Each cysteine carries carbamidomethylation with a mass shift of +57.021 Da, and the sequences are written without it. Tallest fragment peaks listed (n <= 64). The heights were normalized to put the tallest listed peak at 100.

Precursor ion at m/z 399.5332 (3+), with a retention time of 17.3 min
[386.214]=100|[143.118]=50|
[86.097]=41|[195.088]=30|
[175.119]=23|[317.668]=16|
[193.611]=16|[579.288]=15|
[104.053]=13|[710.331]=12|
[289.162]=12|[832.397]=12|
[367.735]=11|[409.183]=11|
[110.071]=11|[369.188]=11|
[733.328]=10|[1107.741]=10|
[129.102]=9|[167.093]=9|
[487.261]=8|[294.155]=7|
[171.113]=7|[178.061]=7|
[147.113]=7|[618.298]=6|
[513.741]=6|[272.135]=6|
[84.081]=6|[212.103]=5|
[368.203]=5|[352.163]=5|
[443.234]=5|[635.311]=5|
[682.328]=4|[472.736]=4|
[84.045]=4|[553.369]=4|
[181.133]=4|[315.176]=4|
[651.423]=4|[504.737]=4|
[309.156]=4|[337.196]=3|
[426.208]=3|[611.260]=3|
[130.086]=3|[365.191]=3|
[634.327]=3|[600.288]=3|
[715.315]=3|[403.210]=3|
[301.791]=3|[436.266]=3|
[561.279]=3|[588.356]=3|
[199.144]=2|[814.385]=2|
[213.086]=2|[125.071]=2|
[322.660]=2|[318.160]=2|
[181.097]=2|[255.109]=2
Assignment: GLGHVDMTPNR
Match confidence: 99%
Next best: none
PTMs: none | Theoretical neutral mass: 1195.5768 Da | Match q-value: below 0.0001 | Observed mass: 1195.578 Da | Stretches of unproven order: G1-L2, G3-H4
Fragment assignments:
mz,ion
86.097,Imm-L/I
104.053,Imm-M
110.071,Imm-H
143.118,a2
167.093,internal GH-CO
171.113,b2
175.119,y1
193.611,y3^2+
195.088,internal GH
212.103,internal PN
272.135,y2-NH3
289.162,y2
294.155,internal GHV
337.196,a4
352.163,internal HVD
365.191,b4
368.203,y3-H2O
369.188,y3-NH3
386.214,y3
409.183,internal GHVD
487.261,y4
504.737,y9-H2O^2+
513.741,y9^2+
561.279,b6-H2O
579.288,b6
600.288,y5-H2O
618.298,y5
710.331,b7
715.315,y6-H2O
733.328,y6
814.385,y7-H2O
832.397,y7

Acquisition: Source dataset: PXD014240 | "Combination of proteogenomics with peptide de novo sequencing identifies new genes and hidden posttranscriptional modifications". Source organism: Sordaria macrospora. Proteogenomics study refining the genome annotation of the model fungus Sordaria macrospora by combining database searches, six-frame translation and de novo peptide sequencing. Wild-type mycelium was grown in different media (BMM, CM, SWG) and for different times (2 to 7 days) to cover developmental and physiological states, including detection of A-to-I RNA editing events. Conditions of this sample: strain: R19027 (wild type); genotype: wild type; genome: PRJNA391581; material: mycelium; time: 7 days; medium: BMM liquid medium; method: trypsin digestion, pH 8. Digestion enzyme: trypsin.